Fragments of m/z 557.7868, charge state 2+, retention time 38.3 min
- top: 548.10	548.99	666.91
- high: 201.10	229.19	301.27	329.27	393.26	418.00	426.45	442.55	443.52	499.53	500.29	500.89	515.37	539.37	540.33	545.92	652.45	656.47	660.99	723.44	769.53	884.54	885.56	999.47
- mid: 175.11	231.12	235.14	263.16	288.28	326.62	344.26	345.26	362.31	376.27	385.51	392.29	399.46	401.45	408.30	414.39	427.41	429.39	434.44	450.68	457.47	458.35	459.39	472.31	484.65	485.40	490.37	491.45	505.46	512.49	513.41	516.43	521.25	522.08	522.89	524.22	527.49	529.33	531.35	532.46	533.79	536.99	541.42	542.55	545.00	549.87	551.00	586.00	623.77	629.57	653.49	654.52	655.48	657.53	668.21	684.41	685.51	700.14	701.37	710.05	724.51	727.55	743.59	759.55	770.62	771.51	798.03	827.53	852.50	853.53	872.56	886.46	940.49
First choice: DFEAHNILR, 0.99
Mods: none
Chemical formula: C49H75N15O15
Theoretical neutral mass: 1113.5567 Da
Precursor error: +2.1 ppm
Intensity explained: 26%
Bond coverage: 8 of 8
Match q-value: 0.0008
Source protein: GMP synthase [glutamine-hydrolyzing] (GMPS, P49915)
Position in protein: 592-600
Peptide ends: one end was not made by the enzyme
Order taken from the database: none
Peak assignments: 175.11 -> y1, 288.28 -> y2, 401.45 -> y3, 515.37 -> y4, 652.45 -> y5, 723.44 -> y6, 362.31 -> y6²⁺, 852.50 -> y7, 999.47 -> y8, 500.29 -> y8²⁺, 263.16 -> b2, 392.29 -> b3, 827.53 -> b7, 940.49 -> b8, 235.14 -> a2, 548.99 -> prec-H2O²⁺, 516.43 -> y4 isotope, 653.49 -> y5 isotope, 724.51 -> y6 isotope, 853.53 -> y7 isotope

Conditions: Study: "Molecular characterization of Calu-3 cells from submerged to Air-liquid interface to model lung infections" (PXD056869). Taxonomy: Homo sapiens. Sample details: strain: Calu-3; material: lung epithelial cells. Proteins were cut into peptides with trypsin. The instrument was LTQ Orbitrap Velos, and the fragmentation method was CID. Low-resolution MS/MS; allow 0.5 m/z on fragment masses.